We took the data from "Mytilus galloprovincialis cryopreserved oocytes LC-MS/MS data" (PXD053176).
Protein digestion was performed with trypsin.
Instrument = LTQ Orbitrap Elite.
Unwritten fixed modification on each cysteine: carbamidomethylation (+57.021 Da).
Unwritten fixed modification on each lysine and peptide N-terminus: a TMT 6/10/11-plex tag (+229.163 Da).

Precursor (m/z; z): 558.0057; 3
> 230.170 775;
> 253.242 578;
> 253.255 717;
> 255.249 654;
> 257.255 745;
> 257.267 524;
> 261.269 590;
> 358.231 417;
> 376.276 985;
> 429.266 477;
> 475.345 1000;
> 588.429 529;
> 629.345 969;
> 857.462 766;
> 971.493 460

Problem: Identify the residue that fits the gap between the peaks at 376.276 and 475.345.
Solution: gap=99.069; residue=valine (V); residue mass=99.068

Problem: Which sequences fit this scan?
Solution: {"QAEALDNLLVK": "99%"}

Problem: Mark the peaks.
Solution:
230.170  intact tag
358.231  b(1)+
376.276  y(1)+
429.266  b(2)+
475.345  y(2)+
588.429  y(3)+
629.345  b(4)+
857.462  b(6)+
971.493  b(7)+

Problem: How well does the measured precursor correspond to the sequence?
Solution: Error in ppm: -1.2 (calculated m/z 558.0064).

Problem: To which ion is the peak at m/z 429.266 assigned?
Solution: That's b(2)+ at m/z 429.266, in other words the first 2 residues (QA), charge 1+.